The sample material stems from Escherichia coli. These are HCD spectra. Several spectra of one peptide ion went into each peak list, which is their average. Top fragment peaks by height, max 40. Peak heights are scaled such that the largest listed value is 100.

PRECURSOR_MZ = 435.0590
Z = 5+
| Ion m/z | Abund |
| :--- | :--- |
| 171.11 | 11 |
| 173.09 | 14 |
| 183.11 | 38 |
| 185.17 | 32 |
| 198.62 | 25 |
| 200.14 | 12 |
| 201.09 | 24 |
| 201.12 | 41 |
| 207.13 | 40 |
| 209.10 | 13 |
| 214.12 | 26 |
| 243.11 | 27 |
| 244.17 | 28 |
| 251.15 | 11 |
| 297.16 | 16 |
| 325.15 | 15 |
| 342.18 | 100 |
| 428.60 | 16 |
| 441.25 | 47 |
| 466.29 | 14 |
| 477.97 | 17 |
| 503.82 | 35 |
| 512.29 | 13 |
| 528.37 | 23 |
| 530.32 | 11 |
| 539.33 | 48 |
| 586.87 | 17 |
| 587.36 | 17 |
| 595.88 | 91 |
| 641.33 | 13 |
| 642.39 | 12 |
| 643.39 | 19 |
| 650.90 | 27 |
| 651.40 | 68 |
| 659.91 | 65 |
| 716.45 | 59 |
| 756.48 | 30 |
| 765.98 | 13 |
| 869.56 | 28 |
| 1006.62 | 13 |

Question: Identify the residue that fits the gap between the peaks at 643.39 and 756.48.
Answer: Taking the difference yields 113.09, in agreement with leucine or isoleucine (L/I), residue mass 113.08.

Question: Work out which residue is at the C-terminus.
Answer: Lysine, i.e. K.

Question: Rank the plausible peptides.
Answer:
1) VNQVAEVLQLAHLLDRKPK	firm

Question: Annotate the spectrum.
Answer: 342.18 [b3], 595.88 [y10^2+], 651.40 [y11-NH3^2+], 659.91 [y11^2+], 716.45 [y12^2+], 539.33 [y9^2+], 441.25 [b4], 503.82 [y8^2+], 756.48 [y6], 244.17 [y2], 869.56 [y7], 243.11 [NQ internal], 650.90 [y11-H2O^2+], 214.12 [b2], 201.09 [AE internal], 528.37 [y4], 643.39 [y5], 587.36 [y10-NH3^2+], 477.97 [y12^3+], 586.87 [y10-H2O^2+], 325.15 [b3-NH3], 173.09 [AE-CO internal], 209.10 [AH internal], 1006.62 [y8], 641.33 [b6], 765.98 [y13^2+], 512.29 [b5], 530.32 [y9-H2O^2+], 171.11 [VA internal], 251.15 [HL internal]

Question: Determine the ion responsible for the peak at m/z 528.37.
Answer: m/z 528.37 is due to y4, that is, the last 4 residues (RKPK), charge 1+.

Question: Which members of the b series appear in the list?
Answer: b2, b3, b4, b5 and b6.

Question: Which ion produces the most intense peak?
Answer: m/z 342.18 = b3; the first 3 residues (VNQ), charge 1+.